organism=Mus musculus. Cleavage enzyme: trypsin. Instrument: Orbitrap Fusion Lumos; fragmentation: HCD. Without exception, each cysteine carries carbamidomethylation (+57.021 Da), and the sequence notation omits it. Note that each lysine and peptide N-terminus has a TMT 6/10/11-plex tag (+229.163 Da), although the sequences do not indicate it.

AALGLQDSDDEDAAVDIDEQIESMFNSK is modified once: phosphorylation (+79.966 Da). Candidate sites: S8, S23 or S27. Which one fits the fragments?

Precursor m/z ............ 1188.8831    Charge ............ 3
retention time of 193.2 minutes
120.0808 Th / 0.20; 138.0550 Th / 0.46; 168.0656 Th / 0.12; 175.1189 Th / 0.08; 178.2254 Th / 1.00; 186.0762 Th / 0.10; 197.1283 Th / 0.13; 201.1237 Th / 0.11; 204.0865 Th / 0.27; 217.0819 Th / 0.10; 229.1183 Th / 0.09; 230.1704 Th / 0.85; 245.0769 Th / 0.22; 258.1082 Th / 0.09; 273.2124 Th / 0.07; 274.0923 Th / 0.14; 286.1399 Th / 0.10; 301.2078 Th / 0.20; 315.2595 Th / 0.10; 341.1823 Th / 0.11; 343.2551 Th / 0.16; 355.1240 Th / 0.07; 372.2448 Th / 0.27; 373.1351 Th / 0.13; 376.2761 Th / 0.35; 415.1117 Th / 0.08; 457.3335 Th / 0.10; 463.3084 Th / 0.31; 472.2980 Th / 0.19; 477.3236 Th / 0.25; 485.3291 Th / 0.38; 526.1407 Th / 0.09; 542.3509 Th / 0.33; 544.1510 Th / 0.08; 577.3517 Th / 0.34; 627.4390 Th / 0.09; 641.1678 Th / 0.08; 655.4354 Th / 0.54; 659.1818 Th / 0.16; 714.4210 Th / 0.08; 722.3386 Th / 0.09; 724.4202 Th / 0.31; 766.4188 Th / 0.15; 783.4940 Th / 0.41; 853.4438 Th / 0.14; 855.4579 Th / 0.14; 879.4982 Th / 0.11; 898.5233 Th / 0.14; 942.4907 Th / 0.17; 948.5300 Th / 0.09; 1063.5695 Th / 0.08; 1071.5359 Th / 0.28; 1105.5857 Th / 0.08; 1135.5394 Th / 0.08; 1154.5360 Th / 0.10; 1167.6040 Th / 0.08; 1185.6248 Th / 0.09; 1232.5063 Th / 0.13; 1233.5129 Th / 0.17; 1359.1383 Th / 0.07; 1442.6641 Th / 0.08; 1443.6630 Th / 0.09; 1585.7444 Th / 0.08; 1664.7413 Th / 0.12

The modification is assigned to S8: AALGLQDS[Phospho]DDEDAAVDIDEQIESMFNSK. On the basis of y6 at 942.4907, y7 at 1071.5359 and y18 2+ at 1135.5394, the site that fits is S8, not S23. Evidence: y2 at 463.3084, y3 at 577.3517 and y4 at 724.4202. Fits S8. Does not fit S27.

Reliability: confident
Marked peaks: 230.1704 is cleaved tag, 655.4354 is b5, 783.4940 is b6, 485.3291 is b3, 376.2761 is y1, 577.3517 is y3, 542.3509 is b4, 724.4202 is y4, 463.3084 is y2, 1071.5359 is y7, 372.2448 is b2, 120.0808 is imm F, 301.2078 is b1, 942.4907 is y6, 855.4579 is y5, 898.5233 is b7, 373.1351 is DEQ internal, 457.3335 is a3, 286.1399 is AVD internal, 627.4390 is a5, 258.1082 is DAA internal, 1135.5394 is y18 2+, 1167.6040 is y8-NH3, 355.1240 is DEQ-H2O internal, 273.2124 is a1